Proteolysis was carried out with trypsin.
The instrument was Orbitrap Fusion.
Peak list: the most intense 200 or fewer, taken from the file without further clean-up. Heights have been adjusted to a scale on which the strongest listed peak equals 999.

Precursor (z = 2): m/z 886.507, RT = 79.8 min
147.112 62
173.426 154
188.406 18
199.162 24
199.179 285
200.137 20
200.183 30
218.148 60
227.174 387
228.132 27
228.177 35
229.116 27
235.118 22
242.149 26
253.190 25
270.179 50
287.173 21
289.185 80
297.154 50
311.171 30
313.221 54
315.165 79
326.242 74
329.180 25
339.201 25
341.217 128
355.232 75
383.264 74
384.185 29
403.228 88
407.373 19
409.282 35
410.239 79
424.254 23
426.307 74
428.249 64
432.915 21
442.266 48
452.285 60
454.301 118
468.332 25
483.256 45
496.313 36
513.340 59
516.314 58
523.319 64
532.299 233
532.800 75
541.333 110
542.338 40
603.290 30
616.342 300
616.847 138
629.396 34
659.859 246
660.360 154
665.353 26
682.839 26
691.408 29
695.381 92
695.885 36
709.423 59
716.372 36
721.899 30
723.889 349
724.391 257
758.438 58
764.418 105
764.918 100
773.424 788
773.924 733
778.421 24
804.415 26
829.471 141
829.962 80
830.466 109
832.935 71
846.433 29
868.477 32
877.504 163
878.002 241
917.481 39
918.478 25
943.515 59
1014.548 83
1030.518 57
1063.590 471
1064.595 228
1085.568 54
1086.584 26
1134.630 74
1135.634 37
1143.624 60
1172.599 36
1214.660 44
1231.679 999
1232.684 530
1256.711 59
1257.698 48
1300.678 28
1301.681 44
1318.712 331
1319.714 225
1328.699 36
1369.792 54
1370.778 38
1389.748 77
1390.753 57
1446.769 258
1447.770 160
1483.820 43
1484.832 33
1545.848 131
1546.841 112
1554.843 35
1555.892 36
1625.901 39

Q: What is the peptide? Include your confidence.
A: IIVGASPAPHAEILNAAK [almost certain]

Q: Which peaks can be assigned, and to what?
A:
147.11  y1
199.18  a2
200.18  a2 M+1
218.15  y2
227.17  b2
228.13  int LN
228.18  b2 M+1
235.12  int PH
270.18  int IVG
289.19  y3
315.17  int VGAS
326.24  b3
341.22  int ILN
383.26  b4
403.23  y4
426.31  a5
454.30  b5
513.34  a6
516.31  y5
523.32  b6-H2O
532.30  y10^2
532.80  y10^2 M+1
541.33  b6
542.34  b6 M+1
603.29  int PAPHAE
616.34  y12^2
616.85  y12^2 M+1
629.40  y6
659.86  y13^2
660.36  y13^2 M+1
691.41  b8-H2O
695.38  y14^2
695.89  y14^2 M+1
709.42  b8
723.89  y15^2
724.39  y15^2 M+1
758.44  y7
764.42  y16-H2O^2
764.92  y16-H2O^2 M+1
773.42  y16^2
773.92  y16^2 M+1
829.47  y8
829.96  y17^2
830.47  y17^2 M+1
877.50  parent-H2O^2
878.00  parent-NH3^2
1063.59  y10
1064.60  y10 M+1
1134.63  y11
1135.63  y11 M+1
1143.62  b12
1214.66  y12-NH3
1231.68  y12
1232.68  y12 M+1
1256.71  b13
1300.68  y13-H2O
1301.68  y13-NH3
1318.71  y13
1319.71  y13 M+1
1369.79  b14
1389.75  y14
1390.75  y14 M+1
1446.77  y15
1447.77  y15 M+1
1483.82  b15
1484.83  b15 M+1
1545.85  y16
1546.84  y16 M+1
1554.84  b16
1625.90  b17

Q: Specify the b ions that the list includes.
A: b2, b3, b4, b5, b6, b8, b12, b13, b14, b15, b16 and b17.

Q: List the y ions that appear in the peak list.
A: y1, y2, y3, y4, y5, y6, y7, y8, y10, y11, y12, y13, y14, y15, y16 and y17.

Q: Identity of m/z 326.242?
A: The signal at m/z 326.242 corresponds to b3, namely the first 3 residues (IIV), charge 1+.

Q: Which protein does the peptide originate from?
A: D-methionine transport system substrate-binding protein (ABID13_000228, A0A3E2VEZ4, Enterocloster citroniae), residues 72 to 89 (not unique: other genes encoding it, 1).